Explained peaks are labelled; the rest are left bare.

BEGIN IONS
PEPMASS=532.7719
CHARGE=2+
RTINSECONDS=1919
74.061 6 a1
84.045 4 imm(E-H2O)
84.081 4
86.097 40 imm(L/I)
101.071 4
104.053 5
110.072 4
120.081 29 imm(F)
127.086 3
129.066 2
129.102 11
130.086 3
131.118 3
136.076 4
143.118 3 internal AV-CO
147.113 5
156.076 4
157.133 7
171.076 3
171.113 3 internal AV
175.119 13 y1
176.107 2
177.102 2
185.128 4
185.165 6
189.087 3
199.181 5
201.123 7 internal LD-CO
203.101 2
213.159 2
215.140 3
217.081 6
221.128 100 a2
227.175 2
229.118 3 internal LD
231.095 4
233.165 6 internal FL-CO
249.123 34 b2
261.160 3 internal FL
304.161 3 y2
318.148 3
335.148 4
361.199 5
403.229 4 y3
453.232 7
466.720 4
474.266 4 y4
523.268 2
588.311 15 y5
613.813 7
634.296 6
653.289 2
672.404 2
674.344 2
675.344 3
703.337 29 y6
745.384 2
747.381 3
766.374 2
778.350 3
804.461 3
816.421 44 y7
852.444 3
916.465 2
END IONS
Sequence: TFLDNAVER (confidence 0.99)
Modifications: none
Precursor error: -0.5 ppm
Matched intensity: 68%
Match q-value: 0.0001
From protein: Serine protease K12H4.7 (PSYICH_LOCUS3289, A0A9P0CIB4)
Protein positions: 408-416
Observed mass: 1063.529 Da

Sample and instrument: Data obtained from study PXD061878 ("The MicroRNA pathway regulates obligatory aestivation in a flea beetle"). The analysed material came from Psylliodes chrysocephalus. Sample details: material: whole body, adult females (pool of 4). Proteins were subjected to digestion with trypsin. The instrument was Q Exactive, and the fragmentation method was HCD.